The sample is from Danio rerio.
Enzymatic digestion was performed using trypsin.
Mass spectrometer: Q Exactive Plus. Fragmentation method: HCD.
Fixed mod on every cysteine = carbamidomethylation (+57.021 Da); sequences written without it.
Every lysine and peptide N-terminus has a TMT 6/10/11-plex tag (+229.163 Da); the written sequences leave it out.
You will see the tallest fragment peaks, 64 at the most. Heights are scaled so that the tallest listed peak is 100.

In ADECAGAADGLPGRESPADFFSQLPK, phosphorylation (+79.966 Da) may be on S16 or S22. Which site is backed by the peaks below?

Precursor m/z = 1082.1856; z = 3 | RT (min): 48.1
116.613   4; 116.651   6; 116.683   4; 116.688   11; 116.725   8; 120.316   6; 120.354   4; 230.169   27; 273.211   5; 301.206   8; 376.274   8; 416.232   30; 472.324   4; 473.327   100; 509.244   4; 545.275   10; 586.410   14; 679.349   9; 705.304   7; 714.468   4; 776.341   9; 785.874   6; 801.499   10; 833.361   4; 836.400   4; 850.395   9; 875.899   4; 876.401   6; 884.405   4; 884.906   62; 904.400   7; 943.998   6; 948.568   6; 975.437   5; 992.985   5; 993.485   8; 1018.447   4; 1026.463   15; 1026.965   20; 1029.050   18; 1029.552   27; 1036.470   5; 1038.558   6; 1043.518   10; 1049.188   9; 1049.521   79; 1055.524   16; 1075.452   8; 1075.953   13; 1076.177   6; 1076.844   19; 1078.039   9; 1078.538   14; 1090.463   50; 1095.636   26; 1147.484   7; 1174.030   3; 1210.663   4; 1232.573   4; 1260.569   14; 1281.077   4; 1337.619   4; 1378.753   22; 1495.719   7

The site turns out to be S16: ADECAGAADGLPGRES(ph)PADFFSQLPK. Take y5 at 801.499, y7 at 1095.636 and y10 at 1378.753: this evidence fits S16 and not S22.

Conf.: 99%
Assigned peaks:
230.169 cleaved tag
273.211 a1
301.206 b1
376.274 y1
416.232 b2
473.327 y2
545.275 b3
586.410 y3
705.304 b4
714.468 y4
776.341 b5
785.874 b14 2+
801.499 y5
833.361 b6
850.395 b15 2+
876.401 a7
884.906 b16-H3PO4 2+
904.400 b7
943.998 y15-H3PO4 2+
948.568 y6
975.437 b8
992.985 y15 2+
993.485 y15 2+ isotope
1026.463 b19-H3PO4 2+
1026.965 b19-H3PO4 2+ isotope
1029.050 y17-H3PO4 2+
1029.552 y17-H3PO4 2+ isotope
1049.521 y16 2+
1075.452 b19 2+
1075.953 b19 2+ isotope
1076.177 precursor-H2O 3+
1078.039 y17 2+
1078.538 y17 2+ isotope
1090.463 b9
1095.636 y7
1147.484 b10
1210.663 y8
1232.573 a11
1260.569 b11
1281.077 b23-H3PO4 2+
1337.619 b24-H3PO4 2+
1378.753 y10